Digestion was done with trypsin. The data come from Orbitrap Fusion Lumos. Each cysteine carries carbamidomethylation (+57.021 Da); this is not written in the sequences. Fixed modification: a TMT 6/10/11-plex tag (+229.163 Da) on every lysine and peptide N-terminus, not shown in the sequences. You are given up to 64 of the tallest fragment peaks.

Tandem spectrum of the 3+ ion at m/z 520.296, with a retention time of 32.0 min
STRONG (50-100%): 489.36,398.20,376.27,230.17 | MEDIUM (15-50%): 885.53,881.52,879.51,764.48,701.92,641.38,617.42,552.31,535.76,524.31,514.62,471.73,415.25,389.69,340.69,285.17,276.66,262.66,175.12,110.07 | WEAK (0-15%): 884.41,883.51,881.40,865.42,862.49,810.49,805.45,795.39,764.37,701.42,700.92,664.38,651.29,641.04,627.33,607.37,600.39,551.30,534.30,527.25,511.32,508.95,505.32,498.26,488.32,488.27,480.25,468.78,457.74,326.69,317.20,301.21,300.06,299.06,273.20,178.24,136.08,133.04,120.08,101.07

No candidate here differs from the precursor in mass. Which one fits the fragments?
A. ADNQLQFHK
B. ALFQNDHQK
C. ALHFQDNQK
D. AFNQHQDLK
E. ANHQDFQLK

The peptide is ANHQDFQLK (E).

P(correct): 99%
Marked peaks: 398.20 b5(2+), 376.27 y1, 489.36 y2, 230.17 tag ion, 552.31 b3, 389.69 b5-NH3(2+), 415.25 b2, 617.42 y3, 340.69 b4(2+), 879.51 y5, 764.48 y4, 110.07 imm. H, 524.31 a3, 276.66 b3(2+), 514.62 p-NH3(3+), 471.73 b6(2+), 535.76 b7(2+), 120.08 imm. F, 600.39 y3-NH3, 101.07 imm. Q, 534.30 b3-H2O, 795.39 b5, 862.49 y5-NH3, 301.21 b1, 527.25 b7-NH3(2+)